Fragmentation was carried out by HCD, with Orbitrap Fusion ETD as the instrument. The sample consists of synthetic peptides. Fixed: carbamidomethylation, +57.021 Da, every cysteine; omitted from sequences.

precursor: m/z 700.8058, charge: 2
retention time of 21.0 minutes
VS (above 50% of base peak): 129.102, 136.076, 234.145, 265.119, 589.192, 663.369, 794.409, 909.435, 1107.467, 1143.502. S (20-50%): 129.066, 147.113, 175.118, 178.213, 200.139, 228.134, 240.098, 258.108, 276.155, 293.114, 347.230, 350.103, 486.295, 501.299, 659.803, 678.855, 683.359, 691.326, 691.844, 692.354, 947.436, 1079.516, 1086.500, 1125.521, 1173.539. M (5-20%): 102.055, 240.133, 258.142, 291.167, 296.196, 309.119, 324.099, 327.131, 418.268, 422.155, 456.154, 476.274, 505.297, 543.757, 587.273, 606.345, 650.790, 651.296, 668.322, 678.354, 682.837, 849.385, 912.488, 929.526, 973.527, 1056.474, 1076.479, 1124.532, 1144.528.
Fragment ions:
y1 147.113
y2 234.145
y3 347.230
y4 418.268
y5 505.297
y6 606.345
y7 663.369
y8 794.409
y9 909.435
y10 1056.474
y11 1143.502
b2 258.108
y1-H2O 129.102
y11-CH4SO 1079.516
b2-H2O 240.098
b3-H2O 327.131
b5-H2O 589.192
a1 102.055
internal SM(+15.99)D 350.103
Best hit: EQSM(+15.99)DMGTSALSK 99%
PTMs: oxidation on M4
Chemical formula: C54H93N15O24S2
Share of listed intensity explained: 42%
Bond coverage: 11 of 12
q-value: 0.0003
Neutral mass: 1399.597 Da